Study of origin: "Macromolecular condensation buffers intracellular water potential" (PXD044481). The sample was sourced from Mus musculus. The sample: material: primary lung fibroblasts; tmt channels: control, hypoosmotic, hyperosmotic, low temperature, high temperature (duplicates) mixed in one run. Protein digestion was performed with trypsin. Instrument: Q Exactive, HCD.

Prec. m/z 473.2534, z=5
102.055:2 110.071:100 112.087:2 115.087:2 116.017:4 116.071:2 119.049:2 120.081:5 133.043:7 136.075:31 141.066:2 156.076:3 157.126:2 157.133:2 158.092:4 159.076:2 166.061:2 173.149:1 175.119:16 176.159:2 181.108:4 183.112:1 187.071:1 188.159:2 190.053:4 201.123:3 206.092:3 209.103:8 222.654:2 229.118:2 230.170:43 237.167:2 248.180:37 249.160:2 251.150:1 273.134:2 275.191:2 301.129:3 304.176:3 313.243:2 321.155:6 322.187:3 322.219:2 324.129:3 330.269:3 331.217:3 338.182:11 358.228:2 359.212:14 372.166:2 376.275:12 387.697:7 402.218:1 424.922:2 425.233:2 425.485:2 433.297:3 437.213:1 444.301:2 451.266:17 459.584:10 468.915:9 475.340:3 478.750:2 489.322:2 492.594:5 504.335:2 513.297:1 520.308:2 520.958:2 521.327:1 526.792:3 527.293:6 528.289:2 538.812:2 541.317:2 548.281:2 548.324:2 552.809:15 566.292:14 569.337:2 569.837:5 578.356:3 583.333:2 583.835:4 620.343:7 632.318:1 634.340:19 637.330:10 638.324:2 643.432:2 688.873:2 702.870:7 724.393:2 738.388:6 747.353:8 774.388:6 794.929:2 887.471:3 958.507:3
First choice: [+229.1629]-EIC[+57.0215]DK[+229.1629]YHAIHADIYR 99%
Modifications: a TMT 6/10/11-plex tag on the N-terminus, carbamidomethylation on C3 and a TMT 6/10/11-plex tag on K5; Molecular formula: C100[13C]8H166N26[15N]2O29S; Calculated mass: 2361.2305 Da; Intensity explained: 68%; Backbone bonds with an ion: 12 of 14; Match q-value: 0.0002; Neutral mass: 2361.231 Da
Fragment matches: 110.071: imm H, 230.170: whole tag, 136.075: imm Y, 634.340: b6++, 451.266: y3, 175.119: y1, 552.809: b5++, 359.212: b1, 566.292: y4, 338.182: y2, 637.330: y5, 468.915: b7+++, 747.353: b4, 209.103: HA internal, 702.870: b7++, 387.697: y6++, 133.043: imm C(cam), 321.155: y2-NH3, 738.388: b8++, 774.388: y6, 492.594: b8+++, 158.092: y1-NH3, 181.108: HA-CO internal, 322.187: HAI internal, 331.217: a1, 201.123: DI-CO internal, 324.129: HAD internal, 887.471: y7, 301.129: YH internal, 958.507: y8, 112.087: imm R-NH3, 794.929: b9++, 229.118: DI internal, 372.166: YHA internal, 102.055: imm E, 444.301: a2, 548.281: y4-H2O, 273.134: YH-CO internal, 159.076: AD-CO internal, 521.327: K[+229.1629]Y internal, 187.071: AD internal, 437.213: IHAD internal, 251.150: IH internal